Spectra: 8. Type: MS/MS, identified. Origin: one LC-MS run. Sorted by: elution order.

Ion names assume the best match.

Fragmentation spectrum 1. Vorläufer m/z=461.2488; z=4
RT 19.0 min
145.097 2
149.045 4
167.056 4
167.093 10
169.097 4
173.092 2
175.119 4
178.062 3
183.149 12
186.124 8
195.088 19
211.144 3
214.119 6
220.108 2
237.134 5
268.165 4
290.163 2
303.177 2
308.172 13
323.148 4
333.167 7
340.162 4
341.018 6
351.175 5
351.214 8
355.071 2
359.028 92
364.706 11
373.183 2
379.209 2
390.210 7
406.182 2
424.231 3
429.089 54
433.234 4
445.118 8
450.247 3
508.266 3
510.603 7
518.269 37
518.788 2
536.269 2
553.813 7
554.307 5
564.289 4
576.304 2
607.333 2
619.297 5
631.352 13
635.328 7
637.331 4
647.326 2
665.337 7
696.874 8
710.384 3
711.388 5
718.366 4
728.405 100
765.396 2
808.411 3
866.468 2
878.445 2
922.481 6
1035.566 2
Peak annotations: 175.119: y_1 +R, 303.177: y_3 +GA, 390.210: y_4 +S, 518.269: y_6 +GA, 631.352: y_7 +I, 728.405: y_8 +P, 364.706: y_8++, 433.234: y_9++ +H, 922.481: y_10 +G, 308.172: y_10+++, 1035.566: y_11 +L, 553.813: y_12++ +A, 696.874: y_16++, 765.396: y_17++ +H, 510.603: y_17+++, 214.119: b_2 +VN, 450.247: b_4 +VH, 564.289: b_6 +GG, 635.328: b_7 +A, 373.183: y_4-NH3, 710.384: y_8-H2O, 711.388: y_8-NH3, 424.231: y_9-H2O++, 718.366: b_8-H2O, 186.124: a_2, 607.333: a_7, 145.097: internal AT-CO, 167.093: internal HG-CO, 173.092: internal AT, 183.149: internal PI-CO, 195.088: internal HG, 211.144: internal PI, 237.134: internal VH, 268.165: internal PIG, 323.148: internal HGGA, 351.175: internal NVH, 379.209: internal ALGH
Candidate peptides:
- VNVHGGATALGHPIGASGAR, probability 0.99
PTMs: none | Formula: C78H128N28O24 | Bonds covered: 15 of 19 | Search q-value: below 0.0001

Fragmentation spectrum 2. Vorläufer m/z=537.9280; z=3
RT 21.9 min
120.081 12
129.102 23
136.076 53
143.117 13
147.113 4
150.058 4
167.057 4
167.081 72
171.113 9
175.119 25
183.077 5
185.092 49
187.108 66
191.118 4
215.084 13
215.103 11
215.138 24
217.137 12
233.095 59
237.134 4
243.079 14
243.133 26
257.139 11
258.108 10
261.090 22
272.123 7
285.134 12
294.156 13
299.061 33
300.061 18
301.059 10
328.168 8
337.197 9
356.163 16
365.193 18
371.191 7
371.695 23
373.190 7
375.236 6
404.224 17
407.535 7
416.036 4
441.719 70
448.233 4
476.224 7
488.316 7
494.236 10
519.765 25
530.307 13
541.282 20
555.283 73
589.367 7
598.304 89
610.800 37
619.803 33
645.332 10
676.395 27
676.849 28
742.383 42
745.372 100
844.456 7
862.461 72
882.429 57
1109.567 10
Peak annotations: 175.119: y_1 +R, 404.224: y_3 +QT, 541.282: y_4 +H, 598.304: y_5 +G, 745.372: y_6 +F, 373.190: y_6++, 882.429: y_7 +H, 441.719: y_7++, 519.765: y_9++ +GV, 1109.567: y_10 +A, 555.283: y_10++, 619.803: y_11++ +E, 261.090: b_2 +EM, 610.800: y_11-H2O++, 243.079: b_2-H2O, 356.163: b_3-H2O, 233.095: a_2, 215.138: internal LE-CO, 237.134: internal VH, 243.133: internal LE, 257.139: internal HF-CO, 258.108: internal EAG, 285.134: internal HF, 294.156: internal GVH, 365.193: internal AGVH, 371.191: internal LEAG, 120.081: imm F
Candidate peptides:
- EMLEAGVHFGHQTR, probability 0.99
PTMs: none | Formula: C69H106N22O21S | Bonds covered: 10 of 13 | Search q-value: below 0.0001

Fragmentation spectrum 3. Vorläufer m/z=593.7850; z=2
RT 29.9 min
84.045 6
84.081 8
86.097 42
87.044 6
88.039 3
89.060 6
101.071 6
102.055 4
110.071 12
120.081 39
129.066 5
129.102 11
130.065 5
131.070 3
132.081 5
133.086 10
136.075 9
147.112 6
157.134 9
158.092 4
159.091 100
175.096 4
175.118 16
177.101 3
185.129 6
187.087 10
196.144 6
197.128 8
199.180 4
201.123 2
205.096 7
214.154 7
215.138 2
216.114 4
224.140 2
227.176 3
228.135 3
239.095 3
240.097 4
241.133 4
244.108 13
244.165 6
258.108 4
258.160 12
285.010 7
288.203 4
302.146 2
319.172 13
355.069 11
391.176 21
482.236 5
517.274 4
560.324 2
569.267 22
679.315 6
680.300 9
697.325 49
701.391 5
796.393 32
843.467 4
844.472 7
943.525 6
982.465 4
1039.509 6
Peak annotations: 175.118: y_1 +R, 319.172: y_3 +GS, 482.236: y_4 +Y, 569.267: y_5 +S, 697.325: y_6 +Q, 796.393: y_7 +V, 982.465: y_8 +W, 205.096: b_2 +FG, 391.176: b_3 +W, 158.092: y_1-NH3, 302.146: y_3-NH3, 679.315: y_6-H2O, 680.300: y_6-NH3, 187.087: b_2-H2O, 177.101: a_2, 216.114: internal GW-CO, 228.135: internal VQ, 244.108: internal GW, 84.045: imm Q-NH3, 101.071: imm Q, 120.081: imm F, 136.075: imm Y, 159.091: imm W
Candidate peptides:
- FGWVQSYGSR, probability 0.99
PTMs: none | Formula: C55H75N15O15 | Bonds covered: 7 of 9 | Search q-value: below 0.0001

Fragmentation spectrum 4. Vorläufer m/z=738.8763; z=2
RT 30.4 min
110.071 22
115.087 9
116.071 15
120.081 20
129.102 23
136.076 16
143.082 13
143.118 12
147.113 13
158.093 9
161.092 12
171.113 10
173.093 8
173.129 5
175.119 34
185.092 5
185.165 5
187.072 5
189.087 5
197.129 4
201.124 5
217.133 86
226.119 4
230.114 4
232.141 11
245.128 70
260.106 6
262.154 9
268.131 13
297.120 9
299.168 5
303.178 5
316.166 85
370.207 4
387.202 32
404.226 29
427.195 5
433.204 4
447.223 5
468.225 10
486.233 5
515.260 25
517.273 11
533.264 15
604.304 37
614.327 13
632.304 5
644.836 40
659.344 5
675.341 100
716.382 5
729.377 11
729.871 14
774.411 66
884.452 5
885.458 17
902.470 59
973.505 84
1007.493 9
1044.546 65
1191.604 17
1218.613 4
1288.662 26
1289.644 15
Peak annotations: 175.119: y_1 +R, 232.141: y_2 +G, 303.178: y_3 +A, 404.226: y_4 +T, 533.264: y_5 +E, 604.304: y_6 +A, 675.341: y_7 +A, 774.411: y_8 +V, 902.470: y_9 +Q, 973.505: y_10 +A, 1044.546: y_11 +A, 1191.604: y_12 +F, 1288.662: y_13 +P, 644.836: y_13++, 189.087: b_2 +ST, 433.204: b_4 +PF, 158.093: y_1-NH3, 387.202: y_4-NH3, 515.260: y_5-H2O, 884.452: y_9-H2O, 268.131: b_3-H2O, 486.233: b_5-H2O, 161.092: a_2, 729.871: precursor-H2O++, 115.087: internal AA-CO, 143.082: internal AA, 143.118: internal VA-CO, 171.113: internal VA, 173.093: internal TA, 217.133: internal PF-CO, 230.114: internal TAG, 245.128: internal PF, 316.166: internal PFA, 370.207: internal AAQV, 614.327: internal PFAAQV, 120.081: imm F
Candidate peptides:
- STPFAAQVAAETAGR, probability 0.99
PTMs: none | Formula: C63H101N19O22 | Bonds covered: 13 of 14 | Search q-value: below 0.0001

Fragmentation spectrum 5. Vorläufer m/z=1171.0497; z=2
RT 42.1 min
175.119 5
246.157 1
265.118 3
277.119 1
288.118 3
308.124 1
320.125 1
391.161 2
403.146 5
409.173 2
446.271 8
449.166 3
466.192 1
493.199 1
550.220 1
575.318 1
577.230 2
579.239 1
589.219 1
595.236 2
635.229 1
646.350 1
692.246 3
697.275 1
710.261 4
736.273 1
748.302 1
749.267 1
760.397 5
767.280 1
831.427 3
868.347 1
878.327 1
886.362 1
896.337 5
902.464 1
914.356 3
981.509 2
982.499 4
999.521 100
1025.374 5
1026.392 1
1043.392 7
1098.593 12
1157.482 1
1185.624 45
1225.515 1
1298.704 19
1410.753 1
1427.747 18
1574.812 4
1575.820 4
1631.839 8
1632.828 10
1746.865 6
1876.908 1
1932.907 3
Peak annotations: 175.119: y_1 +R, 246.157: y_2 +A, 446.271: y_4 +SL, 575.318: y_5 +E, 646.350: y_6 +A, 760.397: y_7 +N, 831.427: y_8 +A, 902.464: y_9 +A, 999.521: y_10 +P, 1098.593: y_11 +V, 1185.624: y_12 +S, 1298.704: y_13 +I, 1427.747: y_14 +E, 1574.812: y_15 +F, 1631.839: y_16 +G, 1746.865: y_17 +D, 1932.907: y_19 +GE, 308.124: b_3 +SGY, 409.173: b_4 +T, 466.192: b_5 +G, 595.236: b_6 +E, 710.261: b_7 +D, 767.280: b_8 +G, 914.356: b_9 +F, 1043.392: b_10 +E, 981.509: y_10-H2O, 982.499: y_10-NH3, 391.161: b_4-H2O, 577.230: b_6-H2O, 692.246: b_7-H2O, 749.267: b_8-H2O, 896.337: b_9-H2O, 1025.374: b_10-H2O, 1225.515: b_12-H2O, 886.362: a_9, 265.118: internal YT, 277.119: internal FE, 288.118: internal TGE, 320.125: internal DGF, 403.146: internal TGED, 449.166: internal EDGF, 1575.820: y_15 13C
Candidate peptides:
- SGYTGEDGFEISVPAANAESLAR, probability 0.99
PTMs: none | Formula: C100H153N27O38 | Bonds covered: 19 of 22 | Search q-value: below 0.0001

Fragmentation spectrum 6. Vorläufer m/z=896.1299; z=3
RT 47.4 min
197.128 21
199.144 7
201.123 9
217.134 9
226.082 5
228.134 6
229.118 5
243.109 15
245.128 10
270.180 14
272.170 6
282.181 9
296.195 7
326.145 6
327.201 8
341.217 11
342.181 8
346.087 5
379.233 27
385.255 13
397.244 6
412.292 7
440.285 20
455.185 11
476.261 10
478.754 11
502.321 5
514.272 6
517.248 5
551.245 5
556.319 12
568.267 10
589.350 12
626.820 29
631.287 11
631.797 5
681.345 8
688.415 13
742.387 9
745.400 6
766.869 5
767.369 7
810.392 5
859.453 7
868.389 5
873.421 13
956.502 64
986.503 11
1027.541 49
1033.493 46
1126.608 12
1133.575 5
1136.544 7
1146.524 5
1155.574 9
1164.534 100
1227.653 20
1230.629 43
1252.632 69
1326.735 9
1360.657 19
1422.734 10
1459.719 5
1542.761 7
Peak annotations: 502.321: y_4, 745.400: y_6 +NE, 859.453: y_7 +N, 956.502: y_8 +P, 478.754: y_8++, 1027.541: y_9 +A, 514.272: y_9++, 1126.608: y_10 +V, 1227.653: y_11 +T, 1326.735: y_12 +V, 476.261: b_5, 589.350: b_6 +L, 688.415: b_7 +V, 1033.493: b_10 +DDD, 517.248: b_10++, 1164.534: b_11 +M, 631.287: b_12++ +P, 1360.657: b_13 +V, 1459.719: b_14 +V, 1146.524: b_11-H2O, 1542.761: b_15-H2O, 1136.544: a_11, 197.128: internal PV, 201.123: internal VT, 282.181: internal PLA, 296.195: internal PVV, 326.145: internal PNN, 346.087: internal DDD, 397.244: internal PVVT, 455.185: internal PNNE, 568.267: internal PNNEL
Candidate peptides:
- HGPLALVDDDMPVVTVAPNNELLEK, probability 0.99
PTMs: none | Formula: C118H192N30O39S | Bonds covered: 14 of 24 | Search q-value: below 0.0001
Likely interfering peptide: VVAVGLPPEAMNLDIPR, 2+, precursor 896.00. Ions: 199.144: b_2, 270.180: b_3, 272.170: y_2, 385.255: y_3, 1155.574: y_10, 1252.632: y_11, 1422.734: y_13

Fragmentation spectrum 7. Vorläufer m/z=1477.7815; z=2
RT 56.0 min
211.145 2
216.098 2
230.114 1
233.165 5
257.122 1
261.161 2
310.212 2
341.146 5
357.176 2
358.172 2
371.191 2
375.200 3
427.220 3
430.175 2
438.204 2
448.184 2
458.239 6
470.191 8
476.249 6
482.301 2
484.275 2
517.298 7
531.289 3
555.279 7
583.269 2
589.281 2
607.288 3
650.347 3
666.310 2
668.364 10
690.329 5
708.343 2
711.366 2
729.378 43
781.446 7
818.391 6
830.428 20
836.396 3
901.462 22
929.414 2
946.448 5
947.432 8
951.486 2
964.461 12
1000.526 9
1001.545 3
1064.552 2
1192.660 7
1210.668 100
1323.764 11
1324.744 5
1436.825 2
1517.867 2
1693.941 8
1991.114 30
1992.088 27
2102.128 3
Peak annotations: 517.298: y_4, 729.378: y_6 +PD, 830.428: y_7 +T, 901.462: y_8 +A, 1000.526: y_9 +V, 1210.668: y_11 +PL, 1323.764: y_12 +I, 1436.825: y_13 +L, 1693.941: y_15 +EQ, 1991.114: y_18 +PTV, 261.161: b_2 +FI, 375.200: b_3 +N, 476.249: b_4 +T, 607.288: b_5 +M, 708.343: b_6 +T, 836.396: b_7 +Q, 964.461: b_8 +Q, 711.366: y_6-H2O, 1192.660: y_11-H2O, 2102.128: y_19-NH3, 358.172: b_3-NH3, 458.239: b_4-H2O, 589.281: b_5-H2O, 690.329: b_6-H2O, 818.391: b_7-H2O, 946.448: b_8-H2O, 947.432: b_8-NH3, 233.165: a_2, 211.145: internal IP, 216.098: internal NT, 230.114: internal TQ, 310.212: internal PLV, 341.146: internal PDQ, 357.176: internal VEQ, 371.191: internal EQL, 427.220: internal PTVE, 448.184: internal NTMT, 470.191: internal PDQE, 482.301: internal PLVAT, 484.275: internal EQLI, 555.279: internal PTVEQ, 583.269: internal PDQEL, 668.364: internal PTVEQL
Candidate peptides:
- FINTMTQQPTVEQLIPLVATPDQELK, probability 0.99
PTMs: none | Formula: C132H216N32O42S | Bonds covered: 16 of 25 | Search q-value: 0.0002

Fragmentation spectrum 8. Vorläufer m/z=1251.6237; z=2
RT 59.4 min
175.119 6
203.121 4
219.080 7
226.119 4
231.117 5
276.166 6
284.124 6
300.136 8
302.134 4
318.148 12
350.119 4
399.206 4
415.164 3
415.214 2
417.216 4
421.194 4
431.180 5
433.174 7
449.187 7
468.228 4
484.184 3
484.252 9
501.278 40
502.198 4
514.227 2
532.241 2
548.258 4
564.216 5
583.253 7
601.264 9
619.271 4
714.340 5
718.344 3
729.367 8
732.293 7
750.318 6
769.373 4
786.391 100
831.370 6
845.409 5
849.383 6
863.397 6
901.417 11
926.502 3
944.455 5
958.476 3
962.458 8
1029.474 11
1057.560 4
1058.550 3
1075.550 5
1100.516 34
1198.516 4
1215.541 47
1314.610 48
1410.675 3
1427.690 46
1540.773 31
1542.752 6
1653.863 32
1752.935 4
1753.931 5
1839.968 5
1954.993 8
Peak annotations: 175.119: y_1 +R, 276.166: y_2 +T, 501.278: y_4 +PQ, 729.367: y_6 +PM, 786.391: y_7 +G, 901.417: y_8 +D, 1029.474: y_9 +Q, 1100.516: y_10 +A, 1215.541: y_11 +D, 1314.610: y_12 +V, 1427.690: y_13 +L, 714.340: y_13++, 1540.773: y_14 +L, 1653.863: y_15 +L, 1752.935: y_16 +V, 1839.968: y_17 +S, 1954.993: y_18 +D, 231.117: b_2 +VM, 318.148: b_3 +S, 449.187: b_4 +M, 548.258: b_5 +V, 750.318: b_7 +DS, 849.383: b_8 +V, 962.458: b_9 +L, 1075.550: b_10 +L, 484.252: y_4-NH3, 769.373: y_7-NH3, 1198.516: y_11-NH3, 1410.675: y_13-NH3, 300.136: b_3-H2O, 431.180: b_4-H2O, 831.370: b_8-H2O, 944.455: b_9-H2O, 203.121: a_2, 421.194: a_4, 219.080: internal MS, 226.119: internal PQ, 284.124: internal VDS-H2O, 302.134: internal VDS, 350.119: internal MSM, 433.174: internal SMVD, 1753.931: y_16 13C
Candidate peptides:
- VMSMVDSVLLLVDAQDGPMPQTR, probability 0.99
PTMs: none | Formula: C106H180N28O35S3 | Bonds covered: 19 of 22 | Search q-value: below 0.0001

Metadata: Protein digestion was performed with trypsin. Data were collected on Q Exactive.